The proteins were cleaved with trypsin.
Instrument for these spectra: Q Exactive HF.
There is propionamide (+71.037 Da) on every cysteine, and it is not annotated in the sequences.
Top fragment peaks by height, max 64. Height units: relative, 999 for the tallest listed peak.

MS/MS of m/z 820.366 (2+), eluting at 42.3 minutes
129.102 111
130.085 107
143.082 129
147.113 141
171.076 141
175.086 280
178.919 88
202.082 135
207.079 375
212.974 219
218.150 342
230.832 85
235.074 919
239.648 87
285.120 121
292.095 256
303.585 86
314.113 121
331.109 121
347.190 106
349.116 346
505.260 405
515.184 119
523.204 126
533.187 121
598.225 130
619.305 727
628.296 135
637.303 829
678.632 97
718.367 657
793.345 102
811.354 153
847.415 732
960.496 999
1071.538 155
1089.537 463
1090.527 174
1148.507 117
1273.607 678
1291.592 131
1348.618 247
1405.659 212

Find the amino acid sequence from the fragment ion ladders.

A neutral mass of 1638.717 Da follows from the precursor at m/z 820.366 with charge 2+.

We read the y series from the C-terminus, starting from water plus a proton (19.018):
y1 147.113: +128.095 = K
y2 218.150: +71.037 = A
y3 347.190: +129.040 = E
y5 505.260: +158.070 = perhaps A + S, or G + T (order unknown)
y6 619.305: +114.045 = N
y7 718.367: +99.062 = V
y8 847.415: +129.048 = E
y9 960.496: +113.081 = L/I
y10 1089.537: +129.041 = E
y12 1348.618: +259.081 = perhaps M + Q (order unknown)
y13 1405.659: +57.041 = G
Whole peptide (MH+) minus the last y ion: 234.07 = perhaps M(+15.99) + S (order unknown)

b series, N-terminal residue first, counted from a proton (1.007):
b2 235.074: +234.067 = perhaps M(+15.99) + S (order unknown)
b3 292.095: +57.021 = G
b4 349.116: +57.021 = G

The complement of y 1089.537 lies 202.08 from b 349.116: perhaps A + M, or T + T (order unknown)

The steps fix [gap 234.067]GG[gap 202.08]ELEVN[gap 158.070]EAK, where a mass stands for residues that they leave open. Each L may be isoleucine.

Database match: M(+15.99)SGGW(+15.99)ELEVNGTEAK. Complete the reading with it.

The gap of 234.067 is M(+15.99)S, calculated 234.067.
The gap of 202.08 is W(+15.99), calculated 202.074.
The gap of 158.070 is GT, calculated 158.069.
Total: 1638.720 Da calculated, 1638.717 Da from the precursor.

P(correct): 0.90
Labelled peaks: y9 at 960.496 | b2 at 235.074 | y11-18^2 at 637.303 | y8 at 847.415 | y6 at 619.305 | y11-18 at 1273.607 | y7 at 718.367 | y10 at 1089.537 | y5 at 505.260 | a2 at 207.079 | b4 at 349.116 | y2 at 218.150 | b3 at 292.095 | y12 at 1348.618 | y13 at 1405.659 | y10-18 at 1071.538 | precursor-18^2 at 811.354 | y1 at 147.113 | b2-64 at 171.076 | internal SGG at 202.082 | b5-18 at 533.187 | b4-18 at 331.109 | b4-64 at 285.120 | y1-18 at 129.102 | y1-17 at 130.085 | y3 at 347.190